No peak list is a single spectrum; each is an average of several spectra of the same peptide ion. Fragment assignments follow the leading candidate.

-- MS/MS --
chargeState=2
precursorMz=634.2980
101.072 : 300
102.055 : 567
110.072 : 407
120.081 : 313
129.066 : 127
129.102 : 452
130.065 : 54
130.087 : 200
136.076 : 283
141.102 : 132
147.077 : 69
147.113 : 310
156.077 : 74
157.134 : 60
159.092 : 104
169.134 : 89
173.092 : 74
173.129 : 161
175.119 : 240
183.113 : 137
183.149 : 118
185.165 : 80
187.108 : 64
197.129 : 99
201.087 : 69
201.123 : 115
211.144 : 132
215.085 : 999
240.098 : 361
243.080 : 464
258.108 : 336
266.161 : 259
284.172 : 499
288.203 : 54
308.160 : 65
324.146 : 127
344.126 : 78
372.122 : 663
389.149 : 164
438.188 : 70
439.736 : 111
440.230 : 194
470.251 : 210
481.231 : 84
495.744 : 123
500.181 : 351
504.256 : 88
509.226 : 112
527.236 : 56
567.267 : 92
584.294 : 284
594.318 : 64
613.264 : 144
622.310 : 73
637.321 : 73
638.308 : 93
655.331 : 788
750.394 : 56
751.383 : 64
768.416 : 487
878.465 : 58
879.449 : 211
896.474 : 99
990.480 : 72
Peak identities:
147.113 y1
284.172 y2
470.251 y3
584.294 y4
655.331 y5
768.416 y6
896.474 y7
243.080 b2
372.122 b3
500.181 b4
613.264 b5
129.102 y1-18
130.087 y1-17
266.161 y2-18
567.267 y4-17
638.308 y5-17
751.383 y6-17
879.449 y7-17
440.230 y7-17^2
504.256 y8-18^2
215.085 a2
344.126 a3
240.098 internal-EQ-18
258.108 internal-EQ
324.146 internal-WH
438.188 internal-NWH
509.226 internal-ANWH
101.072 immonium Q
102.055 immonium E
110.072 immonium H
159.092 immonium W
Rank 1: C(pyrocam)VEQLANWHK
Confidence: firm
Alternative assignments: none
Calculated monoisotopic mass: 1266.5815 Da
Backbone bonds with an ion: 8 of 9
Protein match: Alpha-galactosidase (melA, P06720)

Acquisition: Taxon: Escherichia coli. How were the ions fragmented? By HCD.